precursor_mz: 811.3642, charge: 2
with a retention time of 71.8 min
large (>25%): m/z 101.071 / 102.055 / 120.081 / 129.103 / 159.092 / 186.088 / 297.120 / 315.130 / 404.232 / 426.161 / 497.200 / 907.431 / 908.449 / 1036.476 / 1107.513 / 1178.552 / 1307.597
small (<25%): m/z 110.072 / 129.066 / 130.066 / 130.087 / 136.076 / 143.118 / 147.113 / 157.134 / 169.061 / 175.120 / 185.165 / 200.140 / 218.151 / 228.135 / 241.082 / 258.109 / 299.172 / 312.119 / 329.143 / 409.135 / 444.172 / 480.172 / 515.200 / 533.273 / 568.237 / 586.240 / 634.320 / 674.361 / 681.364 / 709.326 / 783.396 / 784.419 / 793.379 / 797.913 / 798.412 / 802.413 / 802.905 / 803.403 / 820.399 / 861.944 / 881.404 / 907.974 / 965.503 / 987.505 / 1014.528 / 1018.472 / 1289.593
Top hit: EGQEAAESWTEWAK
Match confidence: very strong, 99%
PTMs: none
Elemental formula: C71H100N18O26
Calculated monoisotopic mass: 1620.7056 Da
Precursor error: +5.1 ppm
Explained intensity: 69%
Bonds covered: 11 of 13
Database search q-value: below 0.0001
Explained peaks:
101.071  Q immonium
102.055  a1
129.103  y1-H2O
130.087  y1-NH3
147.113  y1
159.092  W immonium
169.061  b2-H2O
186.088  GQ internal
200.140  y2-H2O
218.151  y2
258.109  QE internal
297.120  b3-H2O
315.130  b3
329.143  QEA internal
404.232  y3
426.161  b4-H2O
444.172  b4
497.200  b5-H2O
533.273  y4
568.237  b6-H2O
634.320  y5
709.326  y12-H2O(2+)
820.399  y6
907.431  y7
1018.472  y8-H2O
1036.476  y8
1107.513  y9
1178.552  y10
1289.593  y11-H2O
1307.597  y11

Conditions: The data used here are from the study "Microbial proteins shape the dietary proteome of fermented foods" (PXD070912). Experimental condition: material: tempeh; extract: SDS lysate, S-Trap tryptic peptides. The peptides result from digestion with trypsin. The instrument was Orbitrap Exploris 480, and the fragmentation method was HCD.